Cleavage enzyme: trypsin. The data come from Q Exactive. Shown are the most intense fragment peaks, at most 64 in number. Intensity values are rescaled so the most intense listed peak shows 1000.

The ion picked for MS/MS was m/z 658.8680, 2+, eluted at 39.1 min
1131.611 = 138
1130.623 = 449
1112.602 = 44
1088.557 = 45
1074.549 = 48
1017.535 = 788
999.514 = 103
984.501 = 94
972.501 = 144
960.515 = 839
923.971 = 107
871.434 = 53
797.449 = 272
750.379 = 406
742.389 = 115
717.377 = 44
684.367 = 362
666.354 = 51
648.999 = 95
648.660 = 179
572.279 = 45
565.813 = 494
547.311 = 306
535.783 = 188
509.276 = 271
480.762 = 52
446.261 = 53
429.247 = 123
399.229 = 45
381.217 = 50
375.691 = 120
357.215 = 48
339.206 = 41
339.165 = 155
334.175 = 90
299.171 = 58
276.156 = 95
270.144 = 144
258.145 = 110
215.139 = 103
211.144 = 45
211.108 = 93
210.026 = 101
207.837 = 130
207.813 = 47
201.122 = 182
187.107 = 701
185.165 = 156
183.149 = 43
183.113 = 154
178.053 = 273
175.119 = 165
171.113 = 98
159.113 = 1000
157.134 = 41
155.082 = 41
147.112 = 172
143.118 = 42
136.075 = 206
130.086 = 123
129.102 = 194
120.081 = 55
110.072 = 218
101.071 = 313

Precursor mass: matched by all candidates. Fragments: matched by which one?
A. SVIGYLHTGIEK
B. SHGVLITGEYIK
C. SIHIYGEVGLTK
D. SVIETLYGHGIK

A
The b and y ions that match come to 15 for A, 1 for B, 2 for C and 6 for D.

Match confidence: 90%
Fragment ions: imm(H) = 110.072, y1-H2O = 129.102, y1-NH3 = 130.086, imm(Y) = 136.075, int. IG-CO = 143.118, y1 = 147.112, a2 = 159.113, int. IG = 171.113, b2 = 187.107, y2-H2O = 258.145, y2 = 276.156, y6-NH3^2+ = 334.175, b4-H2O = 339.206, b4 = 357.215, y7^2+ = 399.229, y4 = 446.261, y8^2+ = 480.762, y9^2+ = 509.276, y5 = 547.311, y10^2+ = 565.813, y6-H2O = 666.354, y6 = 684.367, y7 = 797.449, y8 = 960.515, y9-H2O = 999.514, y9 = 1017.535, y10-H2O = 1112.602, y10 = 1130.623